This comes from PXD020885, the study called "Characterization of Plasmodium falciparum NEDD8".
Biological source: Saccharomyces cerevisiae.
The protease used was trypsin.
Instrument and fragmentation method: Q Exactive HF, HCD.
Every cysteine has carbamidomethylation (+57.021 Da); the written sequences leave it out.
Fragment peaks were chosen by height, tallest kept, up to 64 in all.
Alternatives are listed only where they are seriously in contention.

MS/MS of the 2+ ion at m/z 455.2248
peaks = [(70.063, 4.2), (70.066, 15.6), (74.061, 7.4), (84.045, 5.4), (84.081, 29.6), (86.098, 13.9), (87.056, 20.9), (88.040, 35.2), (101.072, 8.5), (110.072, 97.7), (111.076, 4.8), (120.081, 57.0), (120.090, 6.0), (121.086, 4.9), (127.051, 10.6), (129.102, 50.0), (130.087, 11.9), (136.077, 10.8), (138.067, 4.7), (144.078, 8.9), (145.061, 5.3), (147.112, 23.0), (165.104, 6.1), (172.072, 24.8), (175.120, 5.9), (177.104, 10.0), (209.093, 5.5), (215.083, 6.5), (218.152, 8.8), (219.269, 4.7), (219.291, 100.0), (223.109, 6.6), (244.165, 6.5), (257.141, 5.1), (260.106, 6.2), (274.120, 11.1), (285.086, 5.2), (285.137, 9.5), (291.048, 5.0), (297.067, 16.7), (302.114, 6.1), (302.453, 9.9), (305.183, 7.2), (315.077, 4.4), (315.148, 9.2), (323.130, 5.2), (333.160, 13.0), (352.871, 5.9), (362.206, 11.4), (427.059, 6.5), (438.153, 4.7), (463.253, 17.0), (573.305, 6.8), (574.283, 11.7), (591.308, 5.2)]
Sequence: NGFQTGSAK 99%
PTMs: none | Molecular formula: C38H60N12O14 | Monoisotopic mass: 908.4352 Da | Precursor error: -0.2 ppm | Explained intensity: 41% | Backbone bonds with an ion: 7 of 8 | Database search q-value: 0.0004 | Protein match: Large ribosomal subunit protein eL37B (RPL37B, P51402) | Protein's organism: Saccharomyces cerevisiae | Measured neutral mass: 908.435 Da | Residues whose order the peaks leave open: N1-G2
Peaks accounted for:
mz,ion
74.061,immonium T
84.045,immonium Q-NH3
84.081,immonium K-NH3
87.056,a1
101.072,immonium Q
120.081,immonium F
121.086,immonium F M+1
129.102,y1-H2O
130.087,y1-NH3
144.078,a2
147.112,y1
172.072,b2
218.152,y2
302.114,b3-NH3
305.183,y3
362.206,y4
463.253,y5
573.305,y6-H2O
574.283,y6-NH3
591.308,y6